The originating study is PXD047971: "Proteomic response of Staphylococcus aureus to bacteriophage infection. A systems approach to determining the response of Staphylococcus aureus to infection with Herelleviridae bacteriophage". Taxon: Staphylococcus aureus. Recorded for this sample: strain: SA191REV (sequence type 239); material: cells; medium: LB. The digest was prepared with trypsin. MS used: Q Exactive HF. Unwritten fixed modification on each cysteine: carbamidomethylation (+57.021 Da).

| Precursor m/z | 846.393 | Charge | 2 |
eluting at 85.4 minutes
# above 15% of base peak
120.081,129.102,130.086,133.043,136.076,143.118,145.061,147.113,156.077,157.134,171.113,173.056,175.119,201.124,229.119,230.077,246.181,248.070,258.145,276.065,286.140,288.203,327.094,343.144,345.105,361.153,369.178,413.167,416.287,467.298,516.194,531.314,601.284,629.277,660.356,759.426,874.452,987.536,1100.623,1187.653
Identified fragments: y1 147.113 | y2 246.181 | y4 416.287 | y5 531.314 | y6 660.356 | y7 759.426 | y8 874.452 | y9 987.536 | y10 1100.623 | y11 1187.653 | b2 173.056 | b3 230.077 | b4 345.105 | y1-H2O 129.102 | y1-NH3 130.086 | b4-H2O 327.094 | a2 145.061 | internal GI-CO 143.118 | internal GI 171.113 | internal SL 201.124 | internal ID 229.119 | internal CS 248.070 | internal DC 276.065 | internal DGI 286.140 | internal CSL-H2O 343.144 | internal CSL 361.153 | C(cam) immonium 133.043
Assignment: DGGDCSLIDVEDGIVK
Est. probability: 0.99
Modifications: only the fixed ones
Chemical formula: C69H114N18O29S
Backbone bonds with an ion: 13 of 15
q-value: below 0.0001
Neutral mass: 1690.771 Da
Order not fixed by the main ion series: D1-G2, G13-I14